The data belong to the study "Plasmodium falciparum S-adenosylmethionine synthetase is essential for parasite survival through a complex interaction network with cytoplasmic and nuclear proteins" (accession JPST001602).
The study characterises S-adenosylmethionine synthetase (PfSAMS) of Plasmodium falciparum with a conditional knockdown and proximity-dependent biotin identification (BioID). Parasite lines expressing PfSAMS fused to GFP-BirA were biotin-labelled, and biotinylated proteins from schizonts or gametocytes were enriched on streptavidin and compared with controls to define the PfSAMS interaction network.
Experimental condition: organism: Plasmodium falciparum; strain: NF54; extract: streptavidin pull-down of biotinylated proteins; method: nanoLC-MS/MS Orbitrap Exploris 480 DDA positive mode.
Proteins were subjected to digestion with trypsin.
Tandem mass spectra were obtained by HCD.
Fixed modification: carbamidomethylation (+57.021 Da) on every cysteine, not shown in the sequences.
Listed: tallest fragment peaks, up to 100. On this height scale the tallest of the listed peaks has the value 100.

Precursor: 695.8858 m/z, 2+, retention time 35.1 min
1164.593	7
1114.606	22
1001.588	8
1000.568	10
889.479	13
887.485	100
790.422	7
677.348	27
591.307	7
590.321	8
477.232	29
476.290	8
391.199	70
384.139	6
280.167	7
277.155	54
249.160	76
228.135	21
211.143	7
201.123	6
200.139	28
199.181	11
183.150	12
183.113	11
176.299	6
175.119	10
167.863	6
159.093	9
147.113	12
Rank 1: YLNLPISITNDK, probability 99%
Formula: C63H103N15O20; Cleavages seen: 7 of 11; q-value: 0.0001; Observed mass: 1389.757 Da; Order not fixed by the main ion series: Y1-L2, P5-I6, T9-D11
Ions assigned: 887.49 is y8, 249.16 is a2, 391.20 is b3, 277.16 is b2, 477.23 is y4, 200.14 is int LN-28, 677.35 is y6, 1114.61 is y10, 228.14 is int LN, 147.11 is y1, 183.15 is int LP-28, 183.11 is int IS-18, 1000.57 is y9, 590.32 is y5, 211.14 is int LP, 201.12 is int IS